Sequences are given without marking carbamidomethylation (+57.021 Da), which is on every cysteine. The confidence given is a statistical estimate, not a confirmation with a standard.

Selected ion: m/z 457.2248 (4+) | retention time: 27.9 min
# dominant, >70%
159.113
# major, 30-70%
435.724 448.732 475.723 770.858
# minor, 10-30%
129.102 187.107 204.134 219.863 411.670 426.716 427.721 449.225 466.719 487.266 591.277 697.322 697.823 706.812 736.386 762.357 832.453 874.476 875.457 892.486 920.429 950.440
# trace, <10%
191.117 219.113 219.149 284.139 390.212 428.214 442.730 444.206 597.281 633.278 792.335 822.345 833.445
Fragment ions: no ion series assigned
Ranked matches: none found
Neutral mass: 1824.870 Da

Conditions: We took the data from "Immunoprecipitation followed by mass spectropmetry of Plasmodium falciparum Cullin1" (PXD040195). The sample analysed here came from Plasmodium falciparum 3D7. Saponin-isolated parasites lysed in NP-40 buffer; GFP-Trap immunoprecipitation; SDS elution, short SDS-PAGE stacking, in-gel trypsin digestion; LC-MS/MS on Q Exactive HF with HCD fragmentation. Conditions of this sample: material: parasite lysate (asexual erythrocytic stages); genotype: GFP-expressing control; treatment: GFP-Trap immunoprecipitation; time: asynchronous culture; medium: RPMI 1640-albumax with human erythrocytes; extract: GFP-Trap eluate, in-gel tryptic digest. Enzyme: trypsin. Acquisition details: instrument Q Exactive HF, fragmentation HCD.